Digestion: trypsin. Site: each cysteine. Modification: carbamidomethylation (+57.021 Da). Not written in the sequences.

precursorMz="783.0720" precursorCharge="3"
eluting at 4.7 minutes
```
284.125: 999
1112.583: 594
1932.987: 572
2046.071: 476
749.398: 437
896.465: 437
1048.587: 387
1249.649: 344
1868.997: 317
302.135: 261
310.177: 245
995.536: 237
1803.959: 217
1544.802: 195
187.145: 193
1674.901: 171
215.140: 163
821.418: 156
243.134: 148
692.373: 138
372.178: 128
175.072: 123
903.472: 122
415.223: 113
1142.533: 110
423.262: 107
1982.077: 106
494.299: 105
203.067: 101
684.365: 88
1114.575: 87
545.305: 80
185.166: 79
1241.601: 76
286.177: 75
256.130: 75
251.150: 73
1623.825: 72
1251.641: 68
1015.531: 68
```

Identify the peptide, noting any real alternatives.
DSVLEELQALHPNM[Oxidation]LFALYK (99%)

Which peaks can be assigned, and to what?
175.07 = a2; 203.07 = b2; 215.14 = internal LE-CO; 243.13 = internal LE; 251.15 = internal LH; 284.13 = b3-H2O; 302.14 = b3; 310.18 = y2; 372.18 = internal LEE; 415.22 = b4; 423.26 = y3; 494.30 = y4; 1015.53 = y8; 1048.59 = y9-CH4SO; 1112.58 = y9; 1249.65 = y10; 1544.80 = y13-NH3; 1674.90 = y14; 1803.96 = y15; 1869.00 = y16-CH4SO; 1932.99 = y16; 1982.08 = y17-CH4SO; 2046.07 = y17

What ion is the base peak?
m/z 284.125 is assigned as b3-H2O, that is, the first 3 residues (DSV), charge 1+ after loss of water.

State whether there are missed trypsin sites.
Missed sites: 0.

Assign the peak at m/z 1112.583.
The ion y9 gives the peak at m/z 1112.583; it corresponds to the last 9 residues (PNMLFALYK), charge 1+.

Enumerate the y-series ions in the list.
y2, y3, y4, y8, y9, y10, y14, y15, y16 and y17.